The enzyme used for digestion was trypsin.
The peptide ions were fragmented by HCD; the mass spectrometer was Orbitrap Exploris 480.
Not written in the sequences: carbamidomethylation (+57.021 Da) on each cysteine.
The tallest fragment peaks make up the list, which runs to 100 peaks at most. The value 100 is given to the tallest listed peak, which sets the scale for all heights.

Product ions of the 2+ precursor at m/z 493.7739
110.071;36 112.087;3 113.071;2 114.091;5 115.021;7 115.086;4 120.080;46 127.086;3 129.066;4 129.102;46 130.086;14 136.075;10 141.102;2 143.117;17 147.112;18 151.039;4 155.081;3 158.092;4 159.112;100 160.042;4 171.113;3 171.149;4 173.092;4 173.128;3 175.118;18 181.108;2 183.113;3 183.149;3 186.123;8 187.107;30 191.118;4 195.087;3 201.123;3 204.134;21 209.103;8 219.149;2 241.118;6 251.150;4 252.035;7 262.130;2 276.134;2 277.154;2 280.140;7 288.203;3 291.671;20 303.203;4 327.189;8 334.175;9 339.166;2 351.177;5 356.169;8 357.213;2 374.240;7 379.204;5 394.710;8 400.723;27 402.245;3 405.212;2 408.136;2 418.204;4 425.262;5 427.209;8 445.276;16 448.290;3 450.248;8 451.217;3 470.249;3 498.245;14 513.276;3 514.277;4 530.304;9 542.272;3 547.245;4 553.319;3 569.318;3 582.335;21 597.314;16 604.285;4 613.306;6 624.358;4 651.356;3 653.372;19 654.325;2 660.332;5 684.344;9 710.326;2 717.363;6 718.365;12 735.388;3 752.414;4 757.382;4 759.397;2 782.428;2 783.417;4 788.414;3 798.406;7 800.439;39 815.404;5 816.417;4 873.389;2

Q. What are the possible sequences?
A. SVFAHAAVGK
Confidence in the match: 0.99
Alternative assignments: none in contention

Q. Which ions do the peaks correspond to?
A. 110.07 (imm H), 120.08 (imm F), 129.10 (y(1)-H2O), 130.09 (y(1)-NH3), 143.12 (int. AV-CO), 147.11 (y(1)), 159.11 (a(2)), 171.11 (int. AV), 181.11 (int. AH-CO), 186.12 (y(2)-H2O), 187.11 (b(2)), 204.13 (y(2)), 209.10 (int. AH), 280.14 (int. AHA), 291.67 (y(6)²⁺), 303.20 (y(3)), 327.19 (y(7)²⁺), 334.18 (b(3)), 351.18 (int. AHAA), 356.17 (int. FAH), 357.21 (y(4)-NH3), 374.24 (y(4)), 400.72 (y(8)²⁺), 405.21 (b(4)), 427.21 (int. FAHA), 445.28 (y(5)), 514.28 (a(5)), 542.27 (b(5)), 582.34 (y(6)), 613.31 (b(6)), 653.37 (y(7)), 684.34 (b(7)), 783.42 (b(8)), 800.44 (y(8))

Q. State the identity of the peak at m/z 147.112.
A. Peak at m/z 147.112, assigned y(1): the last residue (K), charge 1+.